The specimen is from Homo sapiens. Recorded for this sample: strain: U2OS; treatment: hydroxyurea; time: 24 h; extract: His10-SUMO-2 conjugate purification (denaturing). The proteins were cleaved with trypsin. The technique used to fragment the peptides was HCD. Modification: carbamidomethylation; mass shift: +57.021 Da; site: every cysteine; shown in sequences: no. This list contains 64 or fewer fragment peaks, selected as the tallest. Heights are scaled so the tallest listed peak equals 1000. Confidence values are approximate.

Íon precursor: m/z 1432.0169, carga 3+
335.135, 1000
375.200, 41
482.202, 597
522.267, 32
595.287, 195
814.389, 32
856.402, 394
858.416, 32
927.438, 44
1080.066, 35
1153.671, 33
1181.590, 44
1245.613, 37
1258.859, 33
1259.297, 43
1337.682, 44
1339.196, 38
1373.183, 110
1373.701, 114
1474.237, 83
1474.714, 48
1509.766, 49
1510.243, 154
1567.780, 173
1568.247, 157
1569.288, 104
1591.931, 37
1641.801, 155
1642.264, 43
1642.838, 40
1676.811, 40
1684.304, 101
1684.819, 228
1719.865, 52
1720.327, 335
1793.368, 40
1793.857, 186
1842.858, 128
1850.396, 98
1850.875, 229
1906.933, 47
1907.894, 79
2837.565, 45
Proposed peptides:
1. [+43.0058]-GYAFINFASFDASDAAIEAMNGQYLCNRPITVSYAFKK - very likely
PTMs: carbamylation on the N-terminus | Chemical formula: C194H285N49O58S2 | Monoisotopic mass: 4293.0300 Da | Mass error: -0.3 ppm | Explained intensity: 56% | Backbone bonds with an ion: 13 of 37 | Taxon: Homo sapiens | Order not fixed by the main ion series: G1-A3, S9-D11, S13-D14, A16-I17, E18-M20, N21-R28, P29-K38
Peak annotations: 335.135 b3; 482.202 b4; 595.287 b5; 856.402 b7; 927.438 b8; 1080.066 y18^2; 1153.671 y10; 1245.613 y21^2; 1337.682 y23^2; 1373.183 y24^2; 1474.237 y26^2; 1509.766 y27^2; 1684.304 y30^2; 1684.819 y30^2 13C; 1793.368 y32^2; 1850.396 y33^2; 1906.933 y34^2